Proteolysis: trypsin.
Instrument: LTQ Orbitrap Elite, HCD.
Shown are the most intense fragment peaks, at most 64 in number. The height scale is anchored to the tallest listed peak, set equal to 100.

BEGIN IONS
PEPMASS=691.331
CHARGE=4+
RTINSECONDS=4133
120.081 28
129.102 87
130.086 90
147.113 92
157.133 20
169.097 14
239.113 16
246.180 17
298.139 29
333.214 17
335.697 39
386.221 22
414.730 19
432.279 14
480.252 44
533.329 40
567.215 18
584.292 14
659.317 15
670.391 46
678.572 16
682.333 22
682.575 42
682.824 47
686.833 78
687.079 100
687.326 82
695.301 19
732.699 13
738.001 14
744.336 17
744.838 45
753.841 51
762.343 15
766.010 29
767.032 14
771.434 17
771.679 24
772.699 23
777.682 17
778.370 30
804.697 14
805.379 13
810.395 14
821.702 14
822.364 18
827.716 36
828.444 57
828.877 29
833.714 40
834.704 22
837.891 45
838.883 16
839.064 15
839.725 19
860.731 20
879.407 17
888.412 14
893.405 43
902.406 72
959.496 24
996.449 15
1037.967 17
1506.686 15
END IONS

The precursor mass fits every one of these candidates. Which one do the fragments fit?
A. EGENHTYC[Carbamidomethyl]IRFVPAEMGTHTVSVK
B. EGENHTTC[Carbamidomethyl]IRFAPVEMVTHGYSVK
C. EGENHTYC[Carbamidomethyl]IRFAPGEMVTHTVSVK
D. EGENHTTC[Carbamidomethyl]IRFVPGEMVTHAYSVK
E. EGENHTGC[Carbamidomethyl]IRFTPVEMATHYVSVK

The answer is A. b and y ion matches: 22 for A, 6 for B, 14 for C, 6 for D and 8 for E.

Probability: 0.99
Marked peaks:
687.079	precursor-NH3^4+
147.113	y(1)
130.086	y(1)-NH3
129.102	y(1)-H2O
687.326	precursor-NH3^4+ isotope
686.833	precursor-H2O^4+
902.406	b(15)^2+
828.444	y(8)
753.841	b(12)^2+
670.391	y(6)
744.838	b(12)-H2O^2+
837.891	b(14)^2+
480.252	y(9)^2+
893.405	b(15)-H2O^2+
533.329	y(5)
335.697	y(6)^2+
298.139	internal PAE
828.877	b(14)-H2O^2+
120.081	immonium F
959.496	y(9)
386.221	y(7)^2+
839.725	b(22)^3+
695.301	b(11)-H2O^2+
414.730	y(8)^2+
567.215	b(5)
1037.967	b(18)-H2O^2+
777.682	b(20)^3+
246.180	y(2)
333.214	y(3)
771.434	y(7)
239.113	internal HT
1506.686	b(12)
996.449	b(17)^2+
432.279	y(4)
169.097	internal PA
732.699	y(19)^3+